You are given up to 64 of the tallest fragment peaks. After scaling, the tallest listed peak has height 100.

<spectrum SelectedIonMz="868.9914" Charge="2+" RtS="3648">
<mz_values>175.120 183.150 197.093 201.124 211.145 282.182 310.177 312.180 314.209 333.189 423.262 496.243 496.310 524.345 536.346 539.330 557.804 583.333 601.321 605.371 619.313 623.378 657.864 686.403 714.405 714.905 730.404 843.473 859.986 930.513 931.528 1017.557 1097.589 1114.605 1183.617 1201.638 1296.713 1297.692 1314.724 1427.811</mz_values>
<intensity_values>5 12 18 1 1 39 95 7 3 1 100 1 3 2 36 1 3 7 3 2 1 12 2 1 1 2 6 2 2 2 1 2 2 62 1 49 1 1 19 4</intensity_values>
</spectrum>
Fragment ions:
- 175.120: y(1)
- 312.180: y(2)
- 583.333: y(5)
- 730.404: y(6)
- 930.513: y(8)
- 1017.557: y(9)
- 1114.605: y(10)
- 557.804: y(10)++
- 1201.638: y(11)
- 601.321: y(11)++
- 1314.724: y(12)
- 657.864: y(12)++
- 1427.811: y(13)
- 714.405: y(13)++
- 197.093: b(2)
- 310.177: b(3)
- 423.262: b(4)
- 536.346: b(5)
- 623.378: b(6)
- 1183.617: y(11)-H2O
- 1296.713: y(12)-H2O
- 1297.692: y(12)-NH3
- 605.371: b(6)-H2O
- 282.182: a(3)
- 859.986: parent-H2O++
- 183.150: internal-PI-CO
- 201.124: internal-LS
- 211.145: internal-PI
- 314.209: internal-LLS
- 524.345: internal-PILLS
- 619.313: internal-PSSLFS
- 714.905: y(13)++ 13C
Best candidate: [Acetyl]-GPILLSPSSLFSALHR
Estimated confidence: toss-up, 50%
Competing matches: [Acetyl]-GPLLLSPSSLFSALHR [toss-up, 50%]

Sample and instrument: The sample material stems from Homo sapiens. The proteins had been digested by trypsin. Fragmentation technique: HCD.